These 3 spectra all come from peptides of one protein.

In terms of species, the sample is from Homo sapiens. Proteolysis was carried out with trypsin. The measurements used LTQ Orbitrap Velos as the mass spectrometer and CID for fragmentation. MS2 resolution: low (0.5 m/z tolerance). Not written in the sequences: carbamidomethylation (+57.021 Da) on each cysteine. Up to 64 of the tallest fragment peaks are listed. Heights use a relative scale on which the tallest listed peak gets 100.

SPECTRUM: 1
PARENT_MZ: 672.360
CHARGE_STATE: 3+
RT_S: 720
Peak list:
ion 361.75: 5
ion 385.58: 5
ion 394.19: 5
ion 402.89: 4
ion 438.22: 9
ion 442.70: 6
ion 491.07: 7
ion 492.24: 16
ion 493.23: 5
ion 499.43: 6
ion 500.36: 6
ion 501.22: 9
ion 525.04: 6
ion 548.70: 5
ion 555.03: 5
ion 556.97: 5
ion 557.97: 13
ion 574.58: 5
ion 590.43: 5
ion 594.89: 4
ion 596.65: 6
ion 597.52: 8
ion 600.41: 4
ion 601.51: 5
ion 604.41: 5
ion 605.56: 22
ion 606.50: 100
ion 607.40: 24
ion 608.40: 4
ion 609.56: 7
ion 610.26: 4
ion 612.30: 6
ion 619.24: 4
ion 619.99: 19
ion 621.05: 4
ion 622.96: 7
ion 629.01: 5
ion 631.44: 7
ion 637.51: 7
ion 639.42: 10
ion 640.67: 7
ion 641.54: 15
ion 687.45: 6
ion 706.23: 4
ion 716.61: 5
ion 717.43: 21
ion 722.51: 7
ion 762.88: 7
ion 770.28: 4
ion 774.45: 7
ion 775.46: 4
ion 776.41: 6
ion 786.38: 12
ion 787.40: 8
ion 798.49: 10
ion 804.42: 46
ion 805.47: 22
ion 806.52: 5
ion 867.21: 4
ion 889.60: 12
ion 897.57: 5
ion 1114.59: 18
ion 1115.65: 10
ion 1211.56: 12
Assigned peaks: b4 492.24, b4 isotope 493.23, y4 501.22, y10²⁺ 557.97, y11-H2O²⁺ 597.52, y5 600.41, y11²⁺ 606.50, y6 687.45, b6 717.43, y7 774.45, y7 isotope 775.46, b7-H2O 786.38, b7 804.42, b7 isotope 805.47, y8 889.60, y10 1114.59, y10 isotope 1115.65, y11 1211.56
Best match: SR[+6.0201]QNPQSPPQDSSVTSK[+4.0251]R[+6.0201] (confidence 0.99)

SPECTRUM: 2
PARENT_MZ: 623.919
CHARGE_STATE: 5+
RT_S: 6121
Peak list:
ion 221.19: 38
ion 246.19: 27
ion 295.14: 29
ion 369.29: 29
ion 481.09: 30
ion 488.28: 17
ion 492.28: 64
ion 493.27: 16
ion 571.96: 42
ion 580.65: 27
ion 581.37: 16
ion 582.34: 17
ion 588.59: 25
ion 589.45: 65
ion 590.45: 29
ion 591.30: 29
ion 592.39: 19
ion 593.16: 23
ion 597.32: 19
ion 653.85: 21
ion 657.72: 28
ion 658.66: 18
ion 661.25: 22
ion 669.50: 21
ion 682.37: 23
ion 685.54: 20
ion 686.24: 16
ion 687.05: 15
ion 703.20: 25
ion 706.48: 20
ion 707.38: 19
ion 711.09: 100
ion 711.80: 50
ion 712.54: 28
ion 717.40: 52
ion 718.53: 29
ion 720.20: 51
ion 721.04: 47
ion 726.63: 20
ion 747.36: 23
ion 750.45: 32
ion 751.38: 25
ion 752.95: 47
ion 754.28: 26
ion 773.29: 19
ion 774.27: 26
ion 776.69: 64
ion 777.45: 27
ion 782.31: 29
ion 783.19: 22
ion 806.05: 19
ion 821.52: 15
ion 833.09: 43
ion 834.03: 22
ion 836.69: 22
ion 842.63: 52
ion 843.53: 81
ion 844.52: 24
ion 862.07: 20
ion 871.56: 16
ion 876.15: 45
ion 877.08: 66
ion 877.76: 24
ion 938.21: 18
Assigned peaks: a2 246.19, b4 488.28, y4 492.28, y4 isotope 493.27, b5 589.45, b5 isotope 590.45, y5 591.30, b6 686.24, y6 754.28, y13²⁺ 776.69, b22³⁺ 842.63, y22³⁺ 843.53, y23³⁺ 877.08
Best match: CLTLTPR[+10.0083]PATEAELLTCHSAEYVGHLR[+10.0083] (confidence 0.99)

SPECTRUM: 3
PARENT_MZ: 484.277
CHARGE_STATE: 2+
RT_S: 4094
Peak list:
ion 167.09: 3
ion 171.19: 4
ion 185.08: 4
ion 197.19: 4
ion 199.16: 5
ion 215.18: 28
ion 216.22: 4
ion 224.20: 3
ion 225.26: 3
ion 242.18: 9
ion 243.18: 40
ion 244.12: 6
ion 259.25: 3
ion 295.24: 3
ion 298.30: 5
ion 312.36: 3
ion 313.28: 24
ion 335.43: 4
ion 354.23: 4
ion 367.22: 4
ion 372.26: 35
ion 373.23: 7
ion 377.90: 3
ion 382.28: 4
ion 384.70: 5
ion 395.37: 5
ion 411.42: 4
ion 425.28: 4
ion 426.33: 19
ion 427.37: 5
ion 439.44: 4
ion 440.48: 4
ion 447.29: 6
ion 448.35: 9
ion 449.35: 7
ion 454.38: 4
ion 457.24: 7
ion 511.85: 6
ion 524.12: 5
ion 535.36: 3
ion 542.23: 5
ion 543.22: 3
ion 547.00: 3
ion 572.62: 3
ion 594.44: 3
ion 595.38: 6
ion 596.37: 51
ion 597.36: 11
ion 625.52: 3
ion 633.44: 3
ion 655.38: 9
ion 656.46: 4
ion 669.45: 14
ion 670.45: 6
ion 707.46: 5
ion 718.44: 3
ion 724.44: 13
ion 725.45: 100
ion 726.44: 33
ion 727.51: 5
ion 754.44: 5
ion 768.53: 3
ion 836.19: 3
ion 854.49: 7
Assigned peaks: y1 185.08, a2 215.18, y2-H2O 224.20, y2 242.18, b2 243.18, y3-H2O 295.24, y3 313.28, b3-H2O 354.23, b3 372.26, b3 isotope 373.23, y4 426.33, y4 isotope 427.37, b5 542.23, y6 596.37, y6 isotope 597.36, b6 655.38, b6 isotope 656.46, y7-H2O 707.46, y7 725.45, y8 854.49
Best match: LEELGLAGR[+10.0083] (confidence 0.99)

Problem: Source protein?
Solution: Protein deacetylase HDAC6 (HDAC6, Q9UBN7).

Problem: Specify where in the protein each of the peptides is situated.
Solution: SRQNPQSPPQDSSVTSKR (16-33), LEELGLAGR (514-522), CLTLTPRPATEAELLTCHSAEYVGHLR (523-549).

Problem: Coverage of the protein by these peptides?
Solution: Residues covered: 54; residues in the protein: 1215; coverage: 4%.